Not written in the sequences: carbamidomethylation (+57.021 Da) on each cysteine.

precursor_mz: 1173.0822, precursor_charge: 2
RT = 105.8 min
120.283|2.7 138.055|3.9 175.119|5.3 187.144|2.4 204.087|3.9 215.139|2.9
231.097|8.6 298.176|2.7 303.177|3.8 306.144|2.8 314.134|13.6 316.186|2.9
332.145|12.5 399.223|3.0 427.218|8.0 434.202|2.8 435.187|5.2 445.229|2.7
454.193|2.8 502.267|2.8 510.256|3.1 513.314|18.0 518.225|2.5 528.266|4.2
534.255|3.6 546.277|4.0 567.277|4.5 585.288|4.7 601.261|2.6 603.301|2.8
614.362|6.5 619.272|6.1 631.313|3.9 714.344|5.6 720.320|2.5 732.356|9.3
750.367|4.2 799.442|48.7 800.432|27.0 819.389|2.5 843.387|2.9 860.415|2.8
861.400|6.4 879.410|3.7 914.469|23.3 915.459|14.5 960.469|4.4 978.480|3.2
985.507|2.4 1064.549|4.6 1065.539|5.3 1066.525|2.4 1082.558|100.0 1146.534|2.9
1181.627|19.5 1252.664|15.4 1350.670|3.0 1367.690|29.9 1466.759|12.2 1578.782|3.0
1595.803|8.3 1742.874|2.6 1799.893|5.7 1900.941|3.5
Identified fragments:
175.119	y1
187.144	TI-CO internal
215.139	TI internal
231.097	b2
298.176	TIT-H2O internal
303.177	y2
306.144	TGF internal
314.134	b3-H2O
316.186	TIT internal
332.145	b3
427.218	b4-H2O
435.187	TGFQ[Deamidated] internal
445.229	b4
513.314	y4
528.266	b5-H2O
546.277	b5
585.288	b6-H2O
603.301	b6
614.362	y5
732.356	b7-H2O
750.367	b7
799.442	y7
861.400	b8-H2O
879.410	b8
914.469	y8
960.469	b9-H2O
978.480	b9
985.507	y9
1064.549	y10-H2O
1065.539	y10-NH3
1082.558	y10
1146.534	b11-H2O
1181.627	y11
1252.664	y12
1350.670	y13-NH3
1367.690	y13
1466.759	y14
1578.782	y15-NH3
1595.803	y15
1742.874	y16
1799.893	y17
1900.941	y18
Suggested sequence: TETITGFQ[Deamidated]VDAVPAN[Deamidated]GQTPIQR
Estimated confidence: high, 98%
Mods: deamidation on Q8 and deamidation on N15
Chemical formula: C101H161N27O37
Calculated mass: 2344.1547 Da
Precursor error: -2.1 ppm
Intensity explained: 80%
Backbone bonds with an ion: 18 of 21
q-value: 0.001
Taxon: Homo sapiens

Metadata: Sample species: Homo sapiens. The sample: material: intervertebral disc; extract: 4M guanidine hydrochloride extract, tryptic peptides; fraction: high pH reversed-phase fraction 2. Digest: trypsin. Fragmentation: HCD; instrument: Orbitrap Fusion Lumos.